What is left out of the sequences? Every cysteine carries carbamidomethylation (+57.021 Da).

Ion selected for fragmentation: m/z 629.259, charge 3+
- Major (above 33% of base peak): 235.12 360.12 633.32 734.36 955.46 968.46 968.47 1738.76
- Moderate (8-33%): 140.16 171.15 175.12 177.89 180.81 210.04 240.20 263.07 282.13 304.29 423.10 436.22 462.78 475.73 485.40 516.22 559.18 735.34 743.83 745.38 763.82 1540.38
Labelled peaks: 175.12 (y1 +R), 633.32 (y5), 734.36 (y6 +T), 436.22 (y7^2 +H), 968.47 (y8 +P), 763.82 (y13^2), 360.12 (b3 +PM(+15.99)D), 475.73 (y8-H2O^2), 235.12 (internal PH), 263.07 (internal M(+15.99)D), 559.18 (internal PDACD)
Best hit: PM(+15.99)DPDACDPHTGQCLR (0.60) or P(+15.99)MDPDACDPHTGQCLR (0.30)
Source protein: Laminin subunit beta-2 (LAMB2, P55268); Location: 994-1009; Taxon: Homo sapiens

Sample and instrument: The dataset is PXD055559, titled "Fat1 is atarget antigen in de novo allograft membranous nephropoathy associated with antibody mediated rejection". The sample under study is from Homo sapiens. The study searched for the target antigen of PLA2R-negative de novo membranous nephropathy in kidney allografts by laser microdissection of glomeruli and mass spectrometry. Glomeruli from de novo membranous nephropathy cases with concurrent antibody-mediated rejection were analysed. Recorded for this sample: material: kidney allograft glomeruli (laser-microdissected, FFPE). Protease: trypsin. Tandem mass spectra were obtained on Q Exactive.